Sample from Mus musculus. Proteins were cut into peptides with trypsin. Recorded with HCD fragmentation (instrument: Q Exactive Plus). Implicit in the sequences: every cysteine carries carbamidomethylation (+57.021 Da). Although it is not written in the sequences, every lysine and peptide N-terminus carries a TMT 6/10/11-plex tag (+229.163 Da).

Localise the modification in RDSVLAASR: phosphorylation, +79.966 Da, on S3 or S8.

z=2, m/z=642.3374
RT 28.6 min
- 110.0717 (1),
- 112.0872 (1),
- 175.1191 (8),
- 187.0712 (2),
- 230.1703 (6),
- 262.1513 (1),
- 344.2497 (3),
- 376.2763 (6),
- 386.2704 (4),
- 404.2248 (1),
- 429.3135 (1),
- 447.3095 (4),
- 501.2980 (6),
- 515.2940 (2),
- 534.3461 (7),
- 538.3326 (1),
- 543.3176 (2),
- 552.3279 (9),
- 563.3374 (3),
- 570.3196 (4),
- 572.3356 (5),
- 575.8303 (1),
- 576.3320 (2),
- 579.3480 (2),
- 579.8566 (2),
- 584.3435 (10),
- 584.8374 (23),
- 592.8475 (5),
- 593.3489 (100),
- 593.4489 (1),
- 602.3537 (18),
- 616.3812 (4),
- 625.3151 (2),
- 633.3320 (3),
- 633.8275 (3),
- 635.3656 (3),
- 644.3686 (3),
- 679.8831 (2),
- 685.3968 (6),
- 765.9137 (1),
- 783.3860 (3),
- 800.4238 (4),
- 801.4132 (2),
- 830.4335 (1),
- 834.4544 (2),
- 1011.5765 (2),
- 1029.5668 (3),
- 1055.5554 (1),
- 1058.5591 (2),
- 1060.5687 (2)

When tested against y2 at 262.1513, y4 at 404.2248 and y6 at 616.3812, the placement at S3 holds and the placement at S8 does not. Assigned site S3: RDS(+79.97)VLAASR.

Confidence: firm, 99%
Peak annotations:
mz,ion
112.0872,imm R-NH3
175.1191,y1
230.1703,cleaved tag
262.1513,y2
386.2704,b1
404.2248,y4
501.2980,b2
570.3196,b3-H3PO4
593.3489,precursor-H3PO4^2
616.3812,y6
633.3320,precursor-H2O^2
633.8275,precursor-NH3^2
685.3968,y7-H3PO4
783.3860,y7
800.4238,y8-H3PO4
1011.5765,b8-H3PO4